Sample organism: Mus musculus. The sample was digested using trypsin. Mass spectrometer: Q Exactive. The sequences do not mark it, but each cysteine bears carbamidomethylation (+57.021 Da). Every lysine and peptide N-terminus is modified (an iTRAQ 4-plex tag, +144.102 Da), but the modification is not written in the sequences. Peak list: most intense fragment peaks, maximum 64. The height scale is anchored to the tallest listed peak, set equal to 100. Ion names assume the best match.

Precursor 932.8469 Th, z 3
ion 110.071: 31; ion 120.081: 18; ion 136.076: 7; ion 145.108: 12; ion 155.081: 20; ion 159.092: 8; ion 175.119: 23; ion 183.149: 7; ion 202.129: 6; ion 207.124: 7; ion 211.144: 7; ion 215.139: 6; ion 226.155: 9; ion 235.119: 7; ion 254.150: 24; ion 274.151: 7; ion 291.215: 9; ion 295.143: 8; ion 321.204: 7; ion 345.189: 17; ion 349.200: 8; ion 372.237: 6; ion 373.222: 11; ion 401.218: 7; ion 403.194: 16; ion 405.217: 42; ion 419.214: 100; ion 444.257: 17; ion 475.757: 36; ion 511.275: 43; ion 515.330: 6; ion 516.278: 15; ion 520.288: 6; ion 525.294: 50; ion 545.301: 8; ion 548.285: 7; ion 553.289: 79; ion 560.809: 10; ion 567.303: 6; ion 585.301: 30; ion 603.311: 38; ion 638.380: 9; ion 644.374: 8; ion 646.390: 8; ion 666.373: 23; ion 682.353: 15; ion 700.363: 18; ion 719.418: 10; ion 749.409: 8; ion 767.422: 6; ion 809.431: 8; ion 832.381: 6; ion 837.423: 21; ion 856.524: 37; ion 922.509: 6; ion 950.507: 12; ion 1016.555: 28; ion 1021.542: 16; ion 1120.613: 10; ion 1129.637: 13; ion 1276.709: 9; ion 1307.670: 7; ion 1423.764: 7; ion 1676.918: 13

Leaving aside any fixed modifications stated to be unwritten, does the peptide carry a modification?
No reportable modification.

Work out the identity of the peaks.
175.119 y1+
646.390 y6+
856.524 y8+
1016.555 y9+
1129.637 y10+
1276.709 y11+
1423.764 y12+
1676.918 y15+
274.151 b1+
403.194 b2+
516.278 b3+
603.311 b4+
700.363 b5+
837.423 b6+
419.214 b6++
950.507 b7+
475.757 b7++
1021.542 b8+
511.275 b8++
1120.613 b9+
560.809 b9++
585.301 b4-H2O+
682.353 b5-H2O+
809.431 a6+
922.509 a7+
155.081 int. PG
183.149 int. PL-CO
207.124 int. PH-CO
211.144 int. PL
215.139 int. LT
235.119 int. PH
254.150 int. VPG
295.143 int. FF
401.218 int. PGVF
548.285 int. PGVFF
110.071 imm(H)
120.081 imm(F)
145.108 cleaved tag

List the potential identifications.
EEISPHLAVPGVFFICPLTGVTLR
Assignment confidence: 99%